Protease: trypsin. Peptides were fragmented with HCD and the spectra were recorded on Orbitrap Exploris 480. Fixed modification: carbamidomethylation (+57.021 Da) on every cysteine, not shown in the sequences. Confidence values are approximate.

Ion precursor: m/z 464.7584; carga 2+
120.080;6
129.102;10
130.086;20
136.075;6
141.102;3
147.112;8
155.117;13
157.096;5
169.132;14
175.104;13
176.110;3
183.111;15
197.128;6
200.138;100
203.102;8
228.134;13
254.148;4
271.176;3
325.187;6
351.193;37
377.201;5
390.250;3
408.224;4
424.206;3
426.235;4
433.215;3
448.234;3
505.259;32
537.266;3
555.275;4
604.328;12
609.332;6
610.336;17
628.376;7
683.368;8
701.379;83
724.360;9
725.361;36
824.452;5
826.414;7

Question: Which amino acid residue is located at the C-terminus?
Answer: K, lysine.

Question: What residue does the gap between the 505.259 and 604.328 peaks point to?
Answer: They sit 99.069 apart, and that matches valine (V) (residue mass 99.068).

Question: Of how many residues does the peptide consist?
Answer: Number of residues: 9.

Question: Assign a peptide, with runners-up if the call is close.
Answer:
  NLPVGATEK (confidence 0.99)

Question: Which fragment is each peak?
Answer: 129.102 is y1-H2O; 130.086 is y1-NH3; 147.112 is y1; 157.096 is int. VG; 169.132 is int. PV-CO; 197.128 is int. PV; 200.138 is a2; 228.134 is b2; 254.148 is int. PVG; 325.187 is b3; 351.193 is y7^2+; 377.201 is y3; 426.235 is int. PVGAT; 448.234 is y4; 505.259 is y5; 555.275 is int. PVGATE; 604.328 is y6; 683.368 is y7-H2O; 701.379 is y7

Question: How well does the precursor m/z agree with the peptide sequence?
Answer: The calculated m/z comes out at 464.7585, for an error of -0.3 ppm.

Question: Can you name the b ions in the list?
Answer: b2 and b3.

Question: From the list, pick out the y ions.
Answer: y1, y3, y4, y5, y6 and y7.

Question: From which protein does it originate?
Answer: Uncharacterized protein F54C8.7 (F54C8.7, P34445), residues 226 to 234; the same sequence is also encoded elsewhere (other genes: 1).